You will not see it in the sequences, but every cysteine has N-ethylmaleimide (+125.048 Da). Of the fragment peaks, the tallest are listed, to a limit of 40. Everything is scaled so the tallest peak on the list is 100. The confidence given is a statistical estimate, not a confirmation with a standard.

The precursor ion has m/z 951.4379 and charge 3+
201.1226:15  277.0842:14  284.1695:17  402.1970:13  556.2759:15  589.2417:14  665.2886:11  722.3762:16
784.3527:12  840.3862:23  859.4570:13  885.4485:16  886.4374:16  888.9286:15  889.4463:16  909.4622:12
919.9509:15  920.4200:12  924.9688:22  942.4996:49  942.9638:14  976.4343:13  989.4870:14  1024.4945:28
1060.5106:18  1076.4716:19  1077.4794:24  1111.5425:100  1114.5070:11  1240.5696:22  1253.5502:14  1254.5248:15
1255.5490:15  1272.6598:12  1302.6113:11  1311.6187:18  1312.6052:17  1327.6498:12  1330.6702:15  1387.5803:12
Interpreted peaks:
556.2759,y9(2+)
722.3762,y6
885.4485,y7
909.4622,b9
1024.4945,b10
1111.5425,y9
1240.5696,y10
1254.5248,b23(2+)
1311.6187,y11
Peptide call: ALPN[+0.9840]GRDALDGPSM[+15.9949]EAEPEYTFEGLR
Estimated confidence: favoured, 70%
Other contenders: anything else (outside chance, 30%)
Observed mass: 2851.292 Da

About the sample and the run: Sample species: Rattus norvegicus. Mitochondria isolated from perfused hearts; proteins briefly run into SDS-PAGE, single band excised, trypsin digested; label-free LC-MS/MS on Q Exactive HF. Digest: trypsin. What were the spectra measured on? Q Exactive HF.